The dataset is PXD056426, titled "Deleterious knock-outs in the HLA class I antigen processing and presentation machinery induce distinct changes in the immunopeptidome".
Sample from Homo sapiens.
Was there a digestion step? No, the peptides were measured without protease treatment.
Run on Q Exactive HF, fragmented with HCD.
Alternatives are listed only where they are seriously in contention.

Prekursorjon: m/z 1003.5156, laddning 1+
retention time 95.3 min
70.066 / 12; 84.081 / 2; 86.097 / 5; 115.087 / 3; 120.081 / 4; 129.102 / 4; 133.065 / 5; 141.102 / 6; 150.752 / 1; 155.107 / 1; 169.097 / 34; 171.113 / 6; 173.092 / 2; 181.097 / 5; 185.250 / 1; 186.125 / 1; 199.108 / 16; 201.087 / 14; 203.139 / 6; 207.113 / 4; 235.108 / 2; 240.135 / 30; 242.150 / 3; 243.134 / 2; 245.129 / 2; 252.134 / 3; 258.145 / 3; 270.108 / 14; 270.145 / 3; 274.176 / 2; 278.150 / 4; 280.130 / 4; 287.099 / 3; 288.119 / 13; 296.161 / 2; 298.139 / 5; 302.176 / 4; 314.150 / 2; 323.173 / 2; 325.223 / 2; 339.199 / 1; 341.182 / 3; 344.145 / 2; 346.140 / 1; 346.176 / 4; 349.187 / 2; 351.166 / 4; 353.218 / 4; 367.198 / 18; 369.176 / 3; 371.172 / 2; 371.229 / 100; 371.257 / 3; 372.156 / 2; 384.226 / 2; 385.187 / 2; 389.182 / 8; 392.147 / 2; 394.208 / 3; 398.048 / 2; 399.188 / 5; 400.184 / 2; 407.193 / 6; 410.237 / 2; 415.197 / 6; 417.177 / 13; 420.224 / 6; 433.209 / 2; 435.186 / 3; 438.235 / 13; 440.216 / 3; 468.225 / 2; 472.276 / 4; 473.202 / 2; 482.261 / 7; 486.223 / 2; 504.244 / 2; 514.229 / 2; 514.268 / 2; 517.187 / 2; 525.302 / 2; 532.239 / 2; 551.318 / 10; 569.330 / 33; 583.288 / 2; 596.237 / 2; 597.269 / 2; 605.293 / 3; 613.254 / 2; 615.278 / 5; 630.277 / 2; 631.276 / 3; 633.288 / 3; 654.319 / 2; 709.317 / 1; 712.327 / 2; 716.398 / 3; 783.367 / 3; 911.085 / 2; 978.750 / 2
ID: AESFPTPAAL - very high, 99%
Formula: C46H70N10O15
Theoretical neutral mass: 1002.5022 Da
Share of listed intensity explained: 56%
Bonds covered: 7 of 9
From protein: Insulinoma-associated protein 1 (INSM1, Q01101)
Residues: 128-137
Protein's organism: Homo sapiens
Observed mass: 1002.508 Da
Stretches of unproven order: A1-E2, A9-L10
Fragment ions: 371.229: y4 | 569.330: y6 | 240.135: internal-PAA | 367.198: internal-PTPA | 201.087: b2 | 288.119: b3 | 438.235: internal-PTPAA | 70.066: imm(P) | 551.318: y6-H2O | 203.139: y2 | 407.193: a4 | 615.278: b6-H2O | 86.097: imm(L/I) | 120.081: imm(F) | 353.218: y4-H2O | 346.176: internal-FPT | 472.276: y5 | 278.150: internal-PTP-H2O | 605.293: a6 | 252.134: internal-TPA-H2O | 716.398: y7 | 270.145: internal-TPA | 435.186: b4 | 341.182: internal-TPAA | 783.367: b8-H2O | 633.288: b6 | 274.176: y3 | 433.209: internal-SFPT | 173.092: a2 | 296.161: internal-PTP | 532.239: b5 | 514.229: b5-H2O | 712.327: b7-H2O | 504.244: a5